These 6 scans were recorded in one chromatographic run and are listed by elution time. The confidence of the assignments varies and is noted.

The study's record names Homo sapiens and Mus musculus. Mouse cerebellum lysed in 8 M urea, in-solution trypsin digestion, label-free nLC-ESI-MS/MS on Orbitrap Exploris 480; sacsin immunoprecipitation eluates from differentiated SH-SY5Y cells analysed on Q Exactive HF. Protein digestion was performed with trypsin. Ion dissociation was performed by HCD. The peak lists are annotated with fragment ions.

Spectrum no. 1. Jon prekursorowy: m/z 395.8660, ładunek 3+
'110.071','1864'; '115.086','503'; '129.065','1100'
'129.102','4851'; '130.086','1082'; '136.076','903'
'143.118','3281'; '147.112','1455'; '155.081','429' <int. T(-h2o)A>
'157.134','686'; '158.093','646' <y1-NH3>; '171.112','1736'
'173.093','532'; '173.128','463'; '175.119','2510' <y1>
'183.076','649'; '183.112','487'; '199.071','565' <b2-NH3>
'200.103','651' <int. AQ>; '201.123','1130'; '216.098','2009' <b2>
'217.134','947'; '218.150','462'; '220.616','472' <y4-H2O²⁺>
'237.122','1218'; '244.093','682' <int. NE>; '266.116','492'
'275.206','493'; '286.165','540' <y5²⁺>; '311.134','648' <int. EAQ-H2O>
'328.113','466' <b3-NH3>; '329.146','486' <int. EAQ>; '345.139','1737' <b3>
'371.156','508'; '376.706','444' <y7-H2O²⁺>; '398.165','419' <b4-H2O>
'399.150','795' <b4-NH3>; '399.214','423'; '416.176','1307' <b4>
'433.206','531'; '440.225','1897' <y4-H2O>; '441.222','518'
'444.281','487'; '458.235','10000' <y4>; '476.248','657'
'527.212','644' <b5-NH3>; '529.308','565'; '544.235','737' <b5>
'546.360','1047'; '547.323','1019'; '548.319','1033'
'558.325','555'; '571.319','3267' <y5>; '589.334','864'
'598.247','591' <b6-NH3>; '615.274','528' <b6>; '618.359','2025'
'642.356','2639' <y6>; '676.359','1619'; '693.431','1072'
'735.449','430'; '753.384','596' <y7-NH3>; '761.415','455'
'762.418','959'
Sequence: TNEAQAIET(-h2o)AR
Match confidence: 0.65
Lower-ranked matches: TNEAQAIE(-h2o)TAR (0.25)

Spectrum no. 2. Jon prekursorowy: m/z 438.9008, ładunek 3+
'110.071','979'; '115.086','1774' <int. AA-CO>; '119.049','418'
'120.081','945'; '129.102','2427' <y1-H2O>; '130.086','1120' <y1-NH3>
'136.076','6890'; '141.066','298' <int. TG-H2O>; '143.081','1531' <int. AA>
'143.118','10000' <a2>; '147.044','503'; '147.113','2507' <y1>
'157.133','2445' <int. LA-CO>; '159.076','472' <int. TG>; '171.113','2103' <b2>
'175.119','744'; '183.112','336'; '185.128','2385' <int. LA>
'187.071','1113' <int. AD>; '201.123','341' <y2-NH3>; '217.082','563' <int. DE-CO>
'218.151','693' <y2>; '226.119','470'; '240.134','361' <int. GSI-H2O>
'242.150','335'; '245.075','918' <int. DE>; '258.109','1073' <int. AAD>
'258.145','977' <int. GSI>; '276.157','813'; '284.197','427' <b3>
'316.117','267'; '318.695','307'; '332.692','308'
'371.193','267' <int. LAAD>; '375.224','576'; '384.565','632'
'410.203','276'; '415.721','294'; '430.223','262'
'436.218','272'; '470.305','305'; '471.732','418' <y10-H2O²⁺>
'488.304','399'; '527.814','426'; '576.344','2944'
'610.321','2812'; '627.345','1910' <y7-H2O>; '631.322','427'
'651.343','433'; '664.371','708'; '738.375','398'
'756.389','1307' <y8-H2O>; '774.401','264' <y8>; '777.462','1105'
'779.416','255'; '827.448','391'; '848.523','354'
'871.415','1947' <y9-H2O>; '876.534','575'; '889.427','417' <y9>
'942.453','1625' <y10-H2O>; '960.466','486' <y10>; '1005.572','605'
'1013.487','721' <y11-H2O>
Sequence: GILAADES(-h2o)TGSIAK
Match confidence: 0.65
Lower-ranked matches: GILAADE(-h2o)STGSIAK (0.10); GILAADEST(-h2o)GSIAK (0.05); something else (0.20)

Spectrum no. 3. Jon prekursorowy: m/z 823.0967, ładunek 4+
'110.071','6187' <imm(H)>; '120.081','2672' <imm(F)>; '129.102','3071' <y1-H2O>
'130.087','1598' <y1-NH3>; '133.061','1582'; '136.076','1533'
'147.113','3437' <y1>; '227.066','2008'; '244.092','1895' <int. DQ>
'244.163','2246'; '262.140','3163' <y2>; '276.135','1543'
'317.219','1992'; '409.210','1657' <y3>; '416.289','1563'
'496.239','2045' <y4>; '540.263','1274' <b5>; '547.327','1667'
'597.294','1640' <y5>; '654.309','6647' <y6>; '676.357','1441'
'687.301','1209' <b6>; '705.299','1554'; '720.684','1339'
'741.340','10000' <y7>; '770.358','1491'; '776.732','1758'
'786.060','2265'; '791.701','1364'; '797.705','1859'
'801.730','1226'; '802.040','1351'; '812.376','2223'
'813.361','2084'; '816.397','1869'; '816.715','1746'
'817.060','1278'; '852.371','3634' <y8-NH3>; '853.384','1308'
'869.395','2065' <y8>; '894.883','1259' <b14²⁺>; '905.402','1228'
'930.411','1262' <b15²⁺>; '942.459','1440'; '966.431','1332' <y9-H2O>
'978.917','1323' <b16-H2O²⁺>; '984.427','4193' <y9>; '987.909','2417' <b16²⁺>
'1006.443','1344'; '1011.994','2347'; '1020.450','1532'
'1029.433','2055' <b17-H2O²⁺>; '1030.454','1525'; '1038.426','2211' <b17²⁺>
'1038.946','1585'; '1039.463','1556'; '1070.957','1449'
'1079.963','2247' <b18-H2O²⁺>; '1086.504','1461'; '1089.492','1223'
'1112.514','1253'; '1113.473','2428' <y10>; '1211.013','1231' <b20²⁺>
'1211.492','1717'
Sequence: MTVAHM(ox)W(diox)FDNQIHEADTTEDQSGTSFDK
Match confidence: 0.50
Lower-ranked matches: M(ox)TVAHMW(diox)FDNQIHEADTTEDQSGTSFDK (0.15); something else (0.35)

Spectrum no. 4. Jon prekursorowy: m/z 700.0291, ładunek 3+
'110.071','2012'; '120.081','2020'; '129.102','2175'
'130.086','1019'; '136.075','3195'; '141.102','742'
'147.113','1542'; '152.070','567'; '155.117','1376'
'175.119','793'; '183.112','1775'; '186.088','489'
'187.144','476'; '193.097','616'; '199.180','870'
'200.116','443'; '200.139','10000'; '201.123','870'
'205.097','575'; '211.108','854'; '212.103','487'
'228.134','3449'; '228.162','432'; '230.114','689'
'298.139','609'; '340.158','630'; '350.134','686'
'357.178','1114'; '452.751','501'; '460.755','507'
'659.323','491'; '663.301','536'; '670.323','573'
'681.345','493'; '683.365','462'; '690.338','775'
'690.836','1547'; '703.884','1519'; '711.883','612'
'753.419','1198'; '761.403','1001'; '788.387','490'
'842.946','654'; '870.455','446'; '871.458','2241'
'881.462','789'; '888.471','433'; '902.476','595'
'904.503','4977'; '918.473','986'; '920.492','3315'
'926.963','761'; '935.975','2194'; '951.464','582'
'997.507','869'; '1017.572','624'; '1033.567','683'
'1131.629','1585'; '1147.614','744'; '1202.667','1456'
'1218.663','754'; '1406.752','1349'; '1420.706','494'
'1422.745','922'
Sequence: no reliable match

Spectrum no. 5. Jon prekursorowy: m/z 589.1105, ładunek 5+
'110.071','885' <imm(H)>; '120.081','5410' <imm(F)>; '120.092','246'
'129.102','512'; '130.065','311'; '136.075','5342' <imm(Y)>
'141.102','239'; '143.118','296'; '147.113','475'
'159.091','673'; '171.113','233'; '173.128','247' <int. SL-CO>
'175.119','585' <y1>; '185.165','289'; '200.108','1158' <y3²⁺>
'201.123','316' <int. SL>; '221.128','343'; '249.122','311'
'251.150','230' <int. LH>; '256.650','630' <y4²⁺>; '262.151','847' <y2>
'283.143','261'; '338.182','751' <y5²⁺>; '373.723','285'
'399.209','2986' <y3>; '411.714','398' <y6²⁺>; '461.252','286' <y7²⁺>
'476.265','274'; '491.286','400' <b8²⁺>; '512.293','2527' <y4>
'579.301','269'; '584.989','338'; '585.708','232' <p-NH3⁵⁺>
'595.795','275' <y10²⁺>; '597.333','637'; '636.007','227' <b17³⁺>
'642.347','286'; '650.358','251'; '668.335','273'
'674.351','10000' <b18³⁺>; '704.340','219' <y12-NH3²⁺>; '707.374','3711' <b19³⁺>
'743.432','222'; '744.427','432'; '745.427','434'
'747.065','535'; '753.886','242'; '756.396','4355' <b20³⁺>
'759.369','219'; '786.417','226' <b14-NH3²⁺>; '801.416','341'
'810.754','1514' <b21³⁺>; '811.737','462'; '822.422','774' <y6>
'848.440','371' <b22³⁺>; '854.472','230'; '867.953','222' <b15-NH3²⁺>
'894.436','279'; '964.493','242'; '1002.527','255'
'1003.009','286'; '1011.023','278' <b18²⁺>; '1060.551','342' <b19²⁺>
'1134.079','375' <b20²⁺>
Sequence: Q(-nh3)MSLLLRRPPGREAYPGDVFYLHSR
Match confidence: 0.30
Lower-ranked matches: something else (0.70)

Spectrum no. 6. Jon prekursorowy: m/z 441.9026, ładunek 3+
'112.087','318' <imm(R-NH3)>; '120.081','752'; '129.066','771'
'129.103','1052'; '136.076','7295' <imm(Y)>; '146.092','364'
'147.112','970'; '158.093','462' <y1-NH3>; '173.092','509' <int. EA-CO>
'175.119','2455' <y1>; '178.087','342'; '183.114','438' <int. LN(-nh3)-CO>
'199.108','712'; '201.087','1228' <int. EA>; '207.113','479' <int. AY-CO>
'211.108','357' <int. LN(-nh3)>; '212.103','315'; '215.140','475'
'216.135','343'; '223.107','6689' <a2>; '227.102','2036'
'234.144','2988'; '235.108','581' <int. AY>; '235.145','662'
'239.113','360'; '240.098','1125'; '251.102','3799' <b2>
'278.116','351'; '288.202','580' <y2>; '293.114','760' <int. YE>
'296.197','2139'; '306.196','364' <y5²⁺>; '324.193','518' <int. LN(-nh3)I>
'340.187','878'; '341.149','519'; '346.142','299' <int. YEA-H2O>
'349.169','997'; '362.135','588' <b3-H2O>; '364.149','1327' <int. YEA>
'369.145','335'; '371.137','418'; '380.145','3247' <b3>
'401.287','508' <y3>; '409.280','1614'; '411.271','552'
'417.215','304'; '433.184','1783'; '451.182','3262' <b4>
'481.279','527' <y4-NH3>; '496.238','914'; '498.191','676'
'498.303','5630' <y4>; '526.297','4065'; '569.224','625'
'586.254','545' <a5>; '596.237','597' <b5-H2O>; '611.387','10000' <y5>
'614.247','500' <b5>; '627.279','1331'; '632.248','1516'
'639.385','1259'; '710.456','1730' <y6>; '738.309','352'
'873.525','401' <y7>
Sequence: SYEAYVLN(-nh3)IIR
Match confidence: 0.75
Lower-ranked matches: something else (0.25)